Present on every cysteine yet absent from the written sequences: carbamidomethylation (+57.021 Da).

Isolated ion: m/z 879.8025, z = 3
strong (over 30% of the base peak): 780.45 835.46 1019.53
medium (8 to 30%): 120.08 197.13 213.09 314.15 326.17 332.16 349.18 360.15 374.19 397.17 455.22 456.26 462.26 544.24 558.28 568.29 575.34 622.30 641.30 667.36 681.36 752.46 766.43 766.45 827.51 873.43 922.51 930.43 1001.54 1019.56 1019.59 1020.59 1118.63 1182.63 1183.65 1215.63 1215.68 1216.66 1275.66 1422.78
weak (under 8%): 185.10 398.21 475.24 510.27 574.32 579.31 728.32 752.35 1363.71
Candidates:
- IPLDELVVPSPDFPVPSPYLLSDK (confidence 90%)
PTMs: none
Matched intensity: 47%
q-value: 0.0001
Precursor neutral mass: 2636.386 Da
Identified fragments: 120.08 -> imm(F), 326.17 -> internal PLD, 360.15 -> internal PDF, 397.17 -> internal PSPD, 462.26 -> y4, 510.27 -> y9 2+, 544.24 -> internal PSPDF, 568.29 -> b5, 574.32 -> internal PYLLS, 575.34 -> y5, 780.45 -> b7, 835.46 -> y7, 1001.54 -> y9-H2O, 1019.53 -> y9, 1118.63 -> y10, 1215.68 -> y11, 1275.66 -> b12

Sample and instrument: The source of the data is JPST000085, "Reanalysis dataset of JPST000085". The sample originates from Homo sapiens. iPSC (585A1) protein digest analysed without prefractionation on a 2-m monolithic silica C18 capillary column, TripleTOF 5600; searched with ProteinPilot, X!Tandem and Comet against UniProt/Swiss-Prot human, 1% FDR. The digesting enzyme was trypsin. Instrument = TripleTOF 5600.